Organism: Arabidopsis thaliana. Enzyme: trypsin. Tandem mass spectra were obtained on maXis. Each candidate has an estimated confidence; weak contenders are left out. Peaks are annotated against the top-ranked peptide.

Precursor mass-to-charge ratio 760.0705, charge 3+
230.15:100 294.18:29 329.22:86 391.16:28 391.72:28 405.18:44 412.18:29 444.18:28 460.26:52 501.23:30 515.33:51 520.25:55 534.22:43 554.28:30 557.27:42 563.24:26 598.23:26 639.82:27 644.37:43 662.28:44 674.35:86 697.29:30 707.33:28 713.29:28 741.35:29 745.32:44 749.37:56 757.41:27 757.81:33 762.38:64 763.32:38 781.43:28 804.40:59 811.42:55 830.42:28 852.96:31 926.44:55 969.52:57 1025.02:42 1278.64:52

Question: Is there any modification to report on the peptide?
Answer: No modification to report.

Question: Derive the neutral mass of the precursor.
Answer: Neutral mass: 2277.190 Da; formula: (m/z − 1.00728) × 3.

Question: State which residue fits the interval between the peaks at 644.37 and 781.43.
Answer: The interval measures 137.06 and matches histidine (H), residue mass 137.06.

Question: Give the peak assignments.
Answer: 230.15 b2, 329.22 b3, 460.26 b4, 515.33 y4, 557.27 b5-18, 644.37 y5, 674.35 b6, 781.43 y6, 811.42 b7, 926.44 b8, 969.52 y8, 1025.02 y18^2

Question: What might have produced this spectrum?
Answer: TKVMDVHDGKVVSTHEQVLR
How sure: 99%